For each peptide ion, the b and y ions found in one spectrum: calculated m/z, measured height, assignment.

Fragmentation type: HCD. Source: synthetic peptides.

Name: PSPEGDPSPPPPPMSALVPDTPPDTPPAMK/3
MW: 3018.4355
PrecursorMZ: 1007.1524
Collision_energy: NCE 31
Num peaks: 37
147.113 15 y1
185.092 3 b2
278.153 7 y2
349.190 1 y3
411.187 21 b4
428.715 2 y8++
446.243 6 y4
468.209 5 b5
477.242 26 y9++
527.766 6 y10++
543.296 35 y5
583.236 42 b6
633.805 15 y12++
644.344 28 y6
680.289 5 b7
759.371 5 y7
767.321 32 b8
856.423 5 y8
884.436 5 y17++
953.476 37 y9
961.426 9 b10
1030.016 7 y20++
1054.524 14 y10
1058.479 11 b11
1078.542 5 y21++
1127.068 1 y22++
1155.532 4 b12
1169.551 5 y11
1266.604 100 y12
1276.624 1 y25++
1365.672 4 y13
1369.656 1 y27++
1383.625 3 b14
1478.756 1 y14
1541.694 9 b16
1654.778 1 b17
1767.866 1 y17

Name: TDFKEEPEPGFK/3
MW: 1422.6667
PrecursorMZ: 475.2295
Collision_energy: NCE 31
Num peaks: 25
147.113 49 y1
217.082 51 b2
224.631 23 y4++
289.153 97 y5++
294.181 20 y2
311.148 2 b5++
337.679 10 y6++
351.203 16 y3
364.150 4 b3
424.195 7 b7++
448.255 100 y4
488.717 1 b8++
492.245 3 b4
530.769 8 y9++
577.298 4 y5
604.303 8 y10++
621.288 9 b5
639.288 2 b11++
661.817 9 y11++
674.351 19 y6
750.330 18 b6
803.393 4 y7
847.383 2 b7
932.436 18 y8
1060.531 1 y9

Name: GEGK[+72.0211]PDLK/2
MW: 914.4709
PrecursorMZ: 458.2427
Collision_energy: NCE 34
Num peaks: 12
147.113 17 y1
187.071 25 b2
236.642 1 y4++
244.093 2 b3
260.197 58 y2
336.700 1 y5++
365.211 1 y6++
375.224 7 y3
444.209 2 b4
472.277 100 y4
672.393 5 y5
729.414 42 y6

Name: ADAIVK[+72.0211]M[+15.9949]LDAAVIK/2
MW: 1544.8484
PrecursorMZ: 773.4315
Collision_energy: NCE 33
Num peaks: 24
147.113 44 y1
187.071 20 b2
258.108 100 b3
260.197 50 y2
359.265 9 y3
371.193 37 b4
430.302 12 y4
470.261 13 b5
501.340 17 y5
523.265 13 b9++
538.805 14 y9++
588.339 11 y10++
616.366 12 y6
670.377 7 b6
729.451 18 y7
817.412 14 b7
876.486 35 y8
930.496 6 b8
1045.523 3 b9
1076.602 46 y9
1175.670 45 y10
1187.598 3 b11
1288.755 5 y11
1359.792 6 y12